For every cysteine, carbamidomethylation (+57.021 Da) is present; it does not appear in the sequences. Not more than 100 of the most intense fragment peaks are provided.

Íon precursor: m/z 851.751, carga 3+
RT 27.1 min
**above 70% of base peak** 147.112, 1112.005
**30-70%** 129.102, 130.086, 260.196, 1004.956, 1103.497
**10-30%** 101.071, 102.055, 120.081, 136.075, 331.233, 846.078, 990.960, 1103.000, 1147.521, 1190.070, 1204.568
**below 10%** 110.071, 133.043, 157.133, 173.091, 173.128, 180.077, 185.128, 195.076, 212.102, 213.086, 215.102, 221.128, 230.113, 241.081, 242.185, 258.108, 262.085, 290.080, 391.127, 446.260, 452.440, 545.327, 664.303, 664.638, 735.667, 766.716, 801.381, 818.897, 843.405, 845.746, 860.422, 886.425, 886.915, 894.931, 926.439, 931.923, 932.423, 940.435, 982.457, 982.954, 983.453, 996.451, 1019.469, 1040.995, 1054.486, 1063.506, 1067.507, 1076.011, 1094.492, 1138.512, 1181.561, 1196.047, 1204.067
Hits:
1. QESNEYRRQVQSLTCEVDALK	strong, 90%
Modified residues: only the fixed ones | Elemental formula: C105H173N33O39S | Calculated monoisotopic mass: 2552.2289 Da | Matched intensity: 78% | Bond coverage: 8 of 20 | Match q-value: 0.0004 | Stretches of unproven order: Q1-E2, S3-T14
What each peak is:
101.071 → a1
102.055 → immonium E
129.102 → y1-H2O
130.086 → y1-NH3
133.043 → immonium C(cam)
136.075 → immonium Y
147.112 → y1
157.133 → AL-CO internal
185.128 → AL internal
215.102 → VD internal
230.113 → a2
241.081 → b2-NH3
242.185 → y2-H2O
258.108 → b2
260.196 → y2
262.085 → TC internal
290.080 → CE internal
331.233 → y3
391.127 → TCE internal
446.260 → y4
545.327 → y5
801.381 → b13-NH3 2+
845.746 → prec-H2O 3+
846.078 → prec-NH3 3+
860.422 → b14 2+
931.923 → b15-NH3 2+
932.423 → b15-NH3 2+ isotope
940.435 → b15 2+
996.451 → b16-NH3 2+
1004.956 → b16 2+
1054.486 → b17 2+
1103.000 → b18-H2O 2+
1103.497 → b18-NH3 2+
1112.005 → b18 2+
1138.512 → b19-H2O 2+
1147.521 → b19 2+
1204.067 → b20 2+
1204.568 → y20-NH3 2+

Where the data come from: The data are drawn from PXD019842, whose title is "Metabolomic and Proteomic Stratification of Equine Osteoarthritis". The sample was sourced from Equus caballus. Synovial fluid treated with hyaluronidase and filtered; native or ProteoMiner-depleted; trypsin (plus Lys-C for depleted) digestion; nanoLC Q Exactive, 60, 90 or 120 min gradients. Experimental condition: material: synovial fluid; extract: ProteoMiner depleted. Peptides were produced with trypsin as the protease. These spectra were measured on Q Exactive.